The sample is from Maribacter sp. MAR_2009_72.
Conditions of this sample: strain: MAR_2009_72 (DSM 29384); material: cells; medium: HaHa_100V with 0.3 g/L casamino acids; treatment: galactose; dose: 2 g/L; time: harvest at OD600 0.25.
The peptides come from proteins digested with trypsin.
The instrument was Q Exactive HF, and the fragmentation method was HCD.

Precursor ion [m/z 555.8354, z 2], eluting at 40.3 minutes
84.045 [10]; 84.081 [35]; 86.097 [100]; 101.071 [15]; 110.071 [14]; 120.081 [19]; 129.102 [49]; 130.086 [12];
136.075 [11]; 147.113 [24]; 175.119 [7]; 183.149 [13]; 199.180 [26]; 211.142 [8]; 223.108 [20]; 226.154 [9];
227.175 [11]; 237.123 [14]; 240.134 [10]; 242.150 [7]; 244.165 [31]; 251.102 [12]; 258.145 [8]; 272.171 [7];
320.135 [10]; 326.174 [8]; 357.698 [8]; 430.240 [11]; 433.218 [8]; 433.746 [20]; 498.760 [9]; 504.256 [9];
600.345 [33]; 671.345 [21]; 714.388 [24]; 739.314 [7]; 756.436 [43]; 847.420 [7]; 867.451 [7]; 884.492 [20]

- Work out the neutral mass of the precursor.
  That works out to 1109.656 Da: (m/z − 1.00728) × 2.

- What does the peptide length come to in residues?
  Peptide length = 11 residues.

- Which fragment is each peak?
  * 175.12 = y1
* 272.17 = y2
* 430.24 = y4
* 600.35 = y6
* 756.44 = y8
* 884.49 = y9
* 227.18 = b2
* 433.75 = y9-18^2
* 199.18 = a2
* 240.13 = internal GLS-18
* 258.15 = internal GLS
* 84.05 = immonium Q-17
* 86.10 = immonium L/I
* 101.07 = immonium Q

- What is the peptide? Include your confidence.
  1. ILQGVGLSAPR	confident, 99%

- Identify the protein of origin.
  Bcr/CflA family drug resistance efflux transporter (CJ263_00815, A0A223V1T0, Maribacter cobaltidurans), residues 108 to 118 (not unique: other genes encoding it, 1).

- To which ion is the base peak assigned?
  Identity of m/z 86.097: immonium L/I - the immonium ion of leucine or isoleucine.

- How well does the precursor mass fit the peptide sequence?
  The expected m/z is 555.8351, making the error +0.5 ppm.